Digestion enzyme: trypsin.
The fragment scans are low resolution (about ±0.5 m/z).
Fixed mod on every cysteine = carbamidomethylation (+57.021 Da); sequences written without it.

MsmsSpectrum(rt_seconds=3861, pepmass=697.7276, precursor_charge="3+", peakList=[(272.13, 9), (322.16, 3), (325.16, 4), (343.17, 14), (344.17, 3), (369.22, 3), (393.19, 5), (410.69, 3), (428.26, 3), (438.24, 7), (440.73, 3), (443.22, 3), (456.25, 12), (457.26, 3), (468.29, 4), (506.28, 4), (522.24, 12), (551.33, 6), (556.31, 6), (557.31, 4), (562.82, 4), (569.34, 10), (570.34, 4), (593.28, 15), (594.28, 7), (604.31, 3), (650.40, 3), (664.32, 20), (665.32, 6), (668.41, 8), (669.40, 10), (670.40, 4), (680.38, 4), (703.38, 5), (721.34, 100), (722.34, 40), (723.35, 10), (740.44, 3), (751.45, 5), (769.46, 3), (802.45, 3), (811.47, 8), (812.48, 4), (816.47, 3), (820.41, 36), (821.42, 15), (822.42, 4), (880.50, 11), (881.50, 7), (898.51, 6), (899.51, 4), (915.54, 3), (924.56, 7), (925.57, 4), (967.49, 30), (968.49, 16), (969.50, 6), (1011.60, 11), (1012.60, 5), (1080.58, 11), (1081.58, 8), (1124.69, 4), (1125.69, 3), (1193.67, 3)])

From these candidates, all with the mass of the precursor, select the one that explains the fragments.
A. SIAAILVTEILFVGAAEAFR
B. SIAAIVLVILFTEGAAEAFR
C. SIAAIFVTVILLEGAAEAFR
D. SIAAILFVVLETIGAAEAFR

Answer: A (SIAAILVTEILFVGAAEAFR). Matched b and y ions: 20 for A, 11 for B, 9 for C and 11 for D.

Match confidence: high
Explained peaks: 322.16 y2, 393.19 y3, 522.24 y4, 593.28 y5, 664.32 y6, 721.34 y7, 820.41 y8, 410.69 y8²⁺, 967.49 y9, 1080.58 y10, 1193.67 y11, 272.13 b3, 343.17 b4, 456.25 b5, 569.34 b6, 668.41 b7, 769.46 b8, 898.51 b9, 1011.60 b10, 506.28 b10²⁺, 1124.69 b11, 562.82 b11²⁺, 802.45 y8-H2O, 325.16 b4-H2O, 438.24 b5-H2O, 551.33 b6-H2O, 650.40 b7-H2O, 751.45 b8-H2O, 880.50 b9-H2O, 428.26 a5, 457.26 b5 13C, 570.34 b6 13C, 594.28 y5 13C, 665.32 y6 13C, 722.34 y7 13C, 821.42 y8 13C, 881.50 b9-H2O 13C, 899.51 b9 13C, 968.49 y9 13C, 1012.60 b10 13C, 1081.58 y10 13C, 1125.69 b11 13C